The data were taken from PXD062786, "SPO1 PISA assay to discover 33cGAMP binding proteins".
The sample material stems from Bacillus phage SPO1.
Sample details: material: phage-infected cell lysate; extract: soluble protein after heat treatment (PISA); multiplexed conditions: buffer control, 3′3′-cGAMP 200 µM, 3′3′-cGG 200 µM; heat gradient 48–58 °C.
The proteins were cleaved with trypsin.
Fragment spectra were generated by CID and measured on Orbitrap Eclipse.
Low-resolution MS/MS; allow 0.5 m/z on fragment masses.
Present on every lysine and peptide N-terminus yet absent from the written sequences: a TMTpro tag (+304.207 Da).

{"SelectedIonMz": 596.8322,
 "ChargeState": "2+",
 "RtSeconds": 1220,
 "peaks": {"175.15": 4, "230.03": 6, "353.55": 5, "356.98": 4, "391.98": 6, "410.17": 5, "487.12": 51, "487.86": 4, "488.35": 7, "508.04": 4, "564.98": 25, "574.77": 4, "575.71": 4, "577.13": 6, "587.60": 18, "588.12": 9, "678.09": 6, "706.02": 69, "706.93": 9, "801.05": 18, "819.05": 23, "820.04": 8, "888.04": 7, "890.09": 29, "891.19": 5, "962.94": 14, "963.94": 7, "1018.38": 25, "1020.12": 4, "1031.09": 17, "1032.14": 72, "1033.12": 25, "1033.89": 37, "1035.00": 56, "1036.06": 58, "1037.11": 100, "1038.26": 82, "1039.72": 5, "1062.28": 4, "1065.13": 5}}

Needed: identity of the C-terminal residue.
Arginine, symbol R.

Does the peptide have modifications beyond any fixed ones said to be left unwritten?
No, none.

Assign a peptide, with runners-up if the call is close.
SGGAELAQR
Assignment confidence: high

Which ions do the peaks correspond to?
487.12 y4 | 801.05 y8 | 391.98 b1 | 577.13 b4 | 706.02 b5 | 819.05 b6 | 890.09 b7 | 1018.38 b8 | 356.98 y3-NH3 | 487.86 b3-H2O | 678.09 a5 | 587.60 precursor-H2O^2+ | 706.93 b5 isotope | 820.04 b6 isotope | 891.19 b7 isotope

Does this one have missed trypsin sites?
No missed cleavages.

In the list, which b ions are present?
b1, b4, b5, b6, b7 and b8.

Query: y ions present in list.
y4 and y8.